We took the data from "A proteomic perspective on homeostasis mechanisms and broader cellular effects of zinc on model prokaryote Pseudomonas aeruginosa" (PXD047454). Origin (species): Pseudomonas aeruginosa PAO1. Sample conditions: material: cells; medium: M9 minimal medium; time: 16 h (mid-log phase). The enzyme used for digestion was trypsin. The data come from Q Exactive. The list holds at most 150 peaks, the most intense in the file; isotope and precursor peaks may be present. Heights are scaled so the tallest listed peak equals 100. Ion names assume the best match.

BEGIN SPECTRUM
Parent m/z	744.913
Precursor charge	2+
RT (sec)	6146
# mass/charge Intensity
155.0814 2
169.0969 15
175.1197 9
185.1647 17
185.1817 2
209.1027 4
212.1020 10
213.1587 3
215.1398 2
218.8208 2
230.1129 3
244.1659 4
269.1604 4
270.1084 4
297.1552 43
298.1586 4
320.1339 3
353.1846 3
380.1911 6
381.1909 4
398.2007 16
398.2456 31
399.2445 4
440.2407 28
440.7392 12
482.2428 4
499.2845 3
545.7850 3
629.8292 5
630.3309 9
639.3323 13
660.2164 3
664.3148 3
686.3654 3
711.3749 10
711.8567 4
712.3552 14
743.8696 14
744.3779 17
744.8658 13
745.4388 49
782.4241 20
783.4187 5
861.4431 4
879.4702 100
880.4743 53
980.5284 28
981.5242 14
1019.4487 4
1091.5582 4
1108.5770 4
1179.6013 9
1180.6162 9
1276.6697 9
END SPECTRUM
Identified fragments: 155.08 is int. PG | 169.10 is int. PA | 185.16 is a2 | 212.10 is int. QT-H2O | 213.16 is b2 | 230.11 is int. QT | 244.17 is y2 | 297.16 is int. PAQ | 298.16 is int. PAQ isotope | 353.18 is int. TPGP | 381.19 is int. PPW | 398.20 is int. PAQT | 398.25 is y4 | 440.24 is y8²⁺ | 440.74 is y8²⁺ isotope | 482.24 is y9-NH3²⁺ | 499.28 is y5 | 545.79 is y10-H2O²⁺ | 629.83 is y12-H2O²⁺ | 630.33 is y12-NH3²⁺ | 782.42 is y7 | 879.47 is y8 | 880.47 is y8 isotope | 980.53 is y9 | 981.52 is y9 isotope | 1091.56 is y10-NH3 | 1108.58 is y10 | 1179.60 is y11 | 1276.67 is y12
Interpretation: LVPAQTPPWTPGPK
Confidence: 0.99
Elemental formula: C71H109N17O18; Calculated monoisotopic mass: 1487.8136 Da; Intensity explained: 69%; Bonds covered: 9 of 13; Taxon: Pseudomonas aeruginosa; Stretches of unproven order: L1-V2, P8-W9, P11-G12, P13-K14